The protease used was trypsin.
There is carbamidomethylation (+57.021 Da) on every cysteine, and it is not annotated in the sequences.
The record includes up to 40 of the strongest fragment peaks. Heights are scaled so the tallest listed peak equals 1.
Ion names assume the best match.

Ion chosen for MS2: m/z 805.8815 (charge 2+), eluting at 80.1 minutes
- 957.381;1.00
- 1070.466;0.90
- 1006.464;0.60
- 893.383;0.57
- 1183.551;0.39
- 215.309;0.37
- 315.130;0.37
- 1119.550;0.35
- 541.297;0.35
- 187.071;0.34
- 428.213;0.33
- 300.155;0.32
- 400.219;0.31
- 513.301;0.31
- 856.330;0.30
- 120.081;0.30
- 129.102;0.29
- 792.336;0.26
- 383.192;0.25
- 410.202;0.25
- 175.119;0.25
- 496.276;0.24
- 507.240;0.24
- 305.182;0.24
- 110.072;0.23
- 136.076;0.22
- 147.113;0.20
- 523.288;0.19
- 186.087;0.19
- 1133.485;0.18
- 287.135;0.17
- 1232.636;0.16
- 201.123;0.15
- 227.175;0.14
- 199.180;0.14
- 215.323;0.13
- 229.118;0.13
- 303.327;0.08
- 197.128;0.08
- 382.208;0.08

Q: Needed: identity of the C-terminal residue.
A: Residue: lysine (K).

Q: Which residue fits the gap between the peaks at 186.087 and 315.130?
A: They sit 129.043 apart, and that matches glutamate (E) (residue mass 129.043).

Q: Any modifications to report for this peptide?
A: Yes. Reportable: oxidation on M10.

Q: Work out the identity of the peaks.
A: 129.102 y1-H2O, 147.113 y1, 186.087 b3, 187.071 int(GE), 199.180 int(LL-CO), 227.175 int(LL), 287.135 a4, 300.155 int(GEL), 305.182 y3, 315.130 b4, 400.219 a5, 410.202 b5-H2O, 428.213 b5, 507.240 y5, 513.301 a6, 523.288 b6-H2O, 541.297 b6, 792.336 y8-CH4SO, 856.330 y8, 893.383 y9-CH4SO, 957.381 y9, 1006.464 y10-CH4SO, 1070.466 y10, 1119.550 y11-CH4SO, 1183.551 y11, 1232.636 y12-CH4SO

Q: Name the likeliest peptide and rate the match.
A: {"GAGELLITSM(+15.99)DSDGTK": "very high, 99%"}

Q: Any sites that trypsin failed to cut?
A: None.

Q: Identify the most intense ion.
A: mz=957.381; ion=y9; description=the last 9 residues (TSMDSDGTK), charge 1+

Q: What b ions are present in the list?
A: b3, b4, b5 and b6.